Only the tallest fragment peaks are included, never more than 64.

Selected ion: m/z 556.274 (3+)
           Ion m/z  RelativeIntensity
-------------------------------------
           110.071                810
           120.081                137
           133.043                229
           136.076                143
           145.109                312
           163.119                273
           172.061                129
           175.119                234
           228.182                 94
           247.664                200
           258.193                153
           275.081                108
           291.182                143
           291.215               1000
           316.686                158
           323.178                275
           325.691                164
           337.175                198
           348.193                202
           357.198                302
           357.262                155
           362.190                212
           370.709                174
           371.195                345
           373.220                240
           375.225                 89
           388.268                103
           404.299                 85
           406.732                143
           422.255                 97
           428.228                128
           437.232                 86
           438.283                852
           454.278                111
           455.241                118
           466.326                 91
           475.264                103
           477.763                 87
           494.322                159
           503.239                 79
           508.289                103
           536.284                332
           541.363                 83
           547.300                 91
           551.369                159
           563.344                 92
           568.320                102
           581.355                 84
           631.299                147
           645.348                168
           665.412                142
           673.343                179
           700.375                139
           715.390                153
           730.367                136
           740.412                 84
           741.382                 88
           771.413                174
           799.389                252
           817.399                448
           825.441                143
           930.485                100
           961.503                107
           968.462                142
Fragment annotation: y1 +R = 175.119; b1 +[+144.1021]-L = 258.193; b2 +D = 373.220; b3 +Y = 536.284; b4 +H = 673.343; b4++ = 337.175; b6++ +IS = 437.232; y4-CH4SO = 503.239; y5-CH4SO = 631.299; y6-CH4SO = 730.367; y7-CH4SO = 817.399; y8-CH4SO = 930.485; b6-H2O++ = 428.228; b7-H2O++ = 477.763; a3 = 508.289; a4 = 645.348; imm H = 110.071; imm Y = 136.076; intact tag = 145.109
Potential peptides:
- [+144.1021]-LDYHISVQNM[+15.9949]MR | about even
- [+144.1021]-LDYHISVQNMM[+15.9949]R | about even
Taxon: Mus musculus
Measured neutral mass: 1665.800 Da

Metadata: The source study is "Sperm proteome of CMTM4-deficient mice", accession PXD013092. Origin (species): Mus musculus. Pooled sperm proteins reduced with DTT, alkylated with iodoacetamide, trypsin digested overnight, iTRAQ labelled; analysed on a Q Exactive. Experimental condition: material: sperm; itraq mix: Cmtm4 knockout and wild type. Protease: trypsin. Spectra were acquired on Q Exactive.